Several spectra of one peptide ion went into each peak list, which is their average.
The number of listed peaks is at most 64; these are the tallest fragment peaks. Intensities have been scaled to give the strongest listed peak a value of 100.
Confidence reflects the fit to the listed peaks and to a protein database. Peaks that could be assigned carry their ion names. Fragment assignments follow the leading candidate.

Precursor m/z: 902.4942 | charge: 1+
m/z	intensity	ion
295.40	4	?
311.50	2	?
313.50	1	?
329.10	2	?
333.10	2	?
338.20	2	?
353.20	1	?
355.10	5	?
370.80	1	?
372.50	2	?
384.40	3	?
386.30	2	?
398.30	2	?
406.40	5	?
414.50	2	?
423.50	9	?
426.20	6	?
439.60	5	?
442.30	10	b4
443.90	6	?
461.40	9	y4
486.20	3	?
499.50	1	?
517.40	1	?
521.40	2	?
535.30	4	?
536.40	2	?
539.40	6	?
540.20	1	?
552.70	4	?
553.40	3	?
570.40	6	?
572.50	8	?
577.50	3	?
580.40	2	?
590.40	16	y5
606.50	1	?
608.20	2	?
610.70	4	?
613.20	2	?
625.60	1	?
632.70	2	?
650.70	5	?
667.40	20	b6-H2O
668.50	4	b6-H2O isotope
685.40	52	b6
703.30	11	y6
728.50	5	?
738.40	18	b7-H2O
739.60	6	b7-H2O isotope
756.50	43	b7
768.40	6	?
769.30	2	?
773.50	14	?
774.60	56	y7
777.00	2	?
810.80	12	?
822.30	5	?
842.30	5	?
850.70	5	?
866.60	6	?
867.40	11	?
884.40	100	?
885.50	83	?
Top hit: KAIEQDAK
Match confidence: 0.99
Formula: C38H67N11O14
Calculated monoisotopic mass: 901.4869 Da
Bonds covered: 6 of 7
From protein: D-galactose/methyl-galactoside binding periplasmic protein MglB (mglB, P0AEE5)
Residues: 45-52
Organism: Escherichia coli
Stretches of unproven order: Q5-D6

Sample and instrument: The sample is from Escherichia coli. MS/MS fragmentation: CID. The fragment scans are low resolution (about ±0.5 m/z).